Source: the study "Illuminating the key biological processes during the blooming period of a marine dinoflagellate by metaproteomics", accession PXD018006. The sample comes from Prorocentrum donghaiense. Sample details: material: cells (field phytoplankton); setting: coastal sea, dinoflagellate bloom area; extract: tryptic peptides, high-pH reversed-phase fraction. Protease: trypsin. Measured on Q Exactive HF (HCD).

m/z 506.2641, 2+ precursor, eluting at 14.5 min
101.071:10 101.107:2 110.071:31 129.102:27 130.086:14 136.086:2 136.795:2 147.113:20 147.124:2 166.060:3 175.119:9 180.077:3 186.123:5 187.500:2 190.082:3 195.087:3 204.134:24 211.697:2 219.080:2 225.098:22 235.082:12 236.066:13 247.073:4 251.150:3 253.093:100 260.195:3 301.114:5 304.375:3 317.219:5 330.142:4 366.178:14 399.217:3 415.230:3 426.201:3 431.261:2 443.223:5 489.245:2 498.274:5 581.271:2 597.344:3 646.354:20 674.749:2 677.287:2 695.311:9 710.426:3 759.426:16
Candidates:
1. DHLGSANIGK (confidence 99%)
Mods: none
Molecular formula: C42H70N14O15
Monoisotopic mass: 1010.5145 Da
Error: -0.8 ppm
Share of listed intensity explained: 77%
Backbone bonds with an ion: 6 of 9
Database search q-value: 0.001
Fragment ions: 101.107 immonium K, 110.071 immonium H, 129.102 y1-H2O, 130.086 y1-NH3, 147.113 y1, 186.123 y2-H2O, 204.134 y2, 225.098 a2, 235.082 b2-H2O, 251.150 internal-HL, 253.093 b2, 317.219 y3, 330.142 internal-GSAN, 366.178 b3, 431.261 y4, 581.271 b6, 646.354 y7, 695.311 b7, 759.426 y8